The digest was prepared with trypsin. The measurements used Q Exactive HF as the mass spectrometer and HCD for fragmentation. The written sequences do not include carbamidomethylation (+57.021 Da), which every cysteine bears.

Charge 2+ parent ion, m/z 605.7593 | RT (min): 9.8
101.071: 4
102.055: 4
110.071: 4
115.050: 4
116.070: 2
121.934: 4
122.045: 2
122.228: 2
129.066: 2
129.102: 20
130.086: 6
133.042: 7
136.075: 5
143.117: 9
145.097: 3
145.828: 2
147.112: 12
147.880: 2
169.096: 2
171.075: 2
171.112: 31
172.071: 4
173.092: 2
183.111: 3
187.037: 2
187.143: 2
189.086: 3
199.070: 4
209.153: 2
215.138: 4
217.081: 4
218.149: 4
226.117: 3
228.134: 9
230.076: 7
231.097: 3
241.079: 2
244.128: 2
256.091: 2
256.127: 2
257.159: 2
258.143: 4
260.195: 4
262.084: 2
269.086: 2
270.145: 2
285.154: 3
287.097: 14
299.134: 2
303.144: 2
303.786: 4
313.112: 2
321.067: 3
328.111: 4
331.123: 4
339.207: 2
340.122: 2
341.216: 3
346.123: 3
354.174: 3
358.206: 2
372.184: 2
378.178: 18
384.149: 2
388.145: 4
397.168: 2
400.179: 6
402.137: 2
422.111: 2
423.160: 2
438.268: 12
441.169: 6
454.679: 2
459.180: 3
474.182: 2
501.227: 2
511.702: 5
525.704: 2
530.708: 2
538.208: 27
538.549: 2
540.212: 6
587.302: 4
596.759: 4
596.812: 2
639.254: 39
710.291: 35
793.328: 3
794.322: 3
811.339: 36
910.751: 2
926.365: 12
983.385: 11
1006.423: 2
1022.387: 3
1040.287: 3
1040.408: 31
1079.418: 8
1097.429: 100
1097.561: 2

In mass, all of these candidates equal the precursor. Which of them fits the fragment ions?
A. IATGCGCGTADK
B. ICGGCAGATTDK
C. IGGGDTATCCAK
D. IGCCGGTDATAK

The answer is C, IGGGDTATCCAK. Matched b and y ions by option: 2 for A, 2 for B, 16 for C and 5 for D.

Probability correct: 99%
Annotation: 115.050 is int. GG, 129.102 is y1-18, 130.086 is y1-17, 133.042 is Imm-C(cam), 143.117 is a2, 145.097 is int. TA-28, 147.112 is y1, 171.112 is b2, 172.071 is int. GGG, 173.092 is int. TA, 189.086 is int. DT-28, 199.070 is int. DT-18, 217.081 is int. DT, 218.149 is y2, 228.134 is b3, 230.076 is int. GGD, 257.159 is a4, 262.084 is int. TC, 285.154 is b4, 287.097 is int. GGGD, 321.067 is int. CC, 331.123 is int. GGDT, 372.184 is a5, 378.178 is y3, 397.168 is y7-18(2+), 400.179 is b5, 422.111 is int. TCC, 454.679 is y8-18(2+), 501.227 is b6, 511.702 is y10-18(2+), 538.208 is y4, 540.212 is y11-18(2+), 596.759 is p-18(2+), 639.254 is y5, 710.291 is y6, 793.328 is y7-18, 811.339 is y7, 926.365 is y8, 983.385 is y9, 1040.408 is y10, 1079.418 is y11-18, 1097.429 is y11